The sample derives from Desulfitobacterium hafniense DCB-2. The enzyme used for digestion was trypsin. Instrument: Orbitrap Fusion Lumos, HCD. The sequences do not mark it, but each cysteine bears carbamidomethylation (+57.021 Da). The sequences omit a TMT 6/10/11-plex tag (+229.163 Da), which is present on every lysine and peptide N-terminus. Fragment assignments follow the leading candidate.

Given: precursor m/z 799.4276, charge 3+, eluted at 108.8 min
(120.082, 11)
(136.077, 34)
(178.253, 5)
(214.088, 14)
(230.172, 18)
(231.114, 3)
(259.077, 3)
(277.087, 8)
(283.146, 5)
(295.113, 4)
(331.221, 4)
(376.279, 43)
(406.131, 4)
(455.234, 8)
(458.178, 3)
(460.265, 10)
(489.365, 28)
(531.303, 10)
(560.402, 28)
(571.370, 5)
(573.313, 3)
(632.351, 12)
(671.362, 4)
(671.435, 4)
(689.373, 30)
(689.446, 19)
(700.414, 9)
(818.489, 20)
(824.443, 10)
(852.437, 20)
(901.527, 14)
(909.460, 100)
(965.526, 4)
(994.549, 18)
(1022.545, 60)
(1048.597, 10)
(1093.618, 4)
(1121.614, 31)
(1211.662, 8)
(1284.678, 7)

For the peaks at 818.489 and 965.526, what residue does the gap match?
The residue matching the gap of 147.037 is methionine (M) with oxidation, residue mass 147.035.

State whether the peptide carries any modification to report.
Affirmative: oxidation on M12.

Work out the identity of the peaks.
| m/z | ion |
|---|---|
| 376.279 | y1+ +K |
| 489.365 | y2+ +L |
| 560.402 | y3+ +A |
| 689.446 | y4+ +E |
| 818.489 | y5+ +E |
| 965.526 | y6+ +M(ox) |
| 331.221 | b1+ +T |
| 460.265 | b2+ +E |
| 531.303 | b3+ +A |
| 632.351 | b4+ +T |
| 689.373 | b5+ +G |
| 852.437 | b6+ +Y |
| 909.460 | b7+ +G |
| 1022.545 | b8+ +L |
| 1121.614 | b9+ +V |
| 1284.678 | b10+ +Y |
| 671.435 | y4-H2O+ |
| 901.527 | y6-CH4SO+ |
| 1048.597 | y7-CH4SO+ |
| 1211.662 | y8-CH4SO+ |
| 671.362 | b5-H2O+ |
| 824.443 | a6+ |
| 994.549 | a8+ |
| 1093.618 | a9+ |
| 259.077 | int M(ox)E-H2O |
| 277.087 | int M(ox)E |
| 295.113 | int FM(ox) |
| 406.131 | int M(ox)EE |
| 458.178 | int YFM(ox) |
| 120.082 | immonium F |
| 136.077 | immonium Y |
| 230.172 | cleaved tag |

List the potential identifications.
TEATGYGLVYFM(ox)EEALK - firm

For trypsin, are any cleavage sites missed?
No missed sites.

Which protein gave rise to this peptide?
Glutamate dehydrogenase (Dhaf_4852, B8G0B1), residues 205 to 221.

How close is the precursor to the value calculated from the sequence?
Theoretical m/z = 799.4202, thus error = +9.3 ppm.

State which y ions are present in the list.
y1, y2, y3, y4, y5 and y6.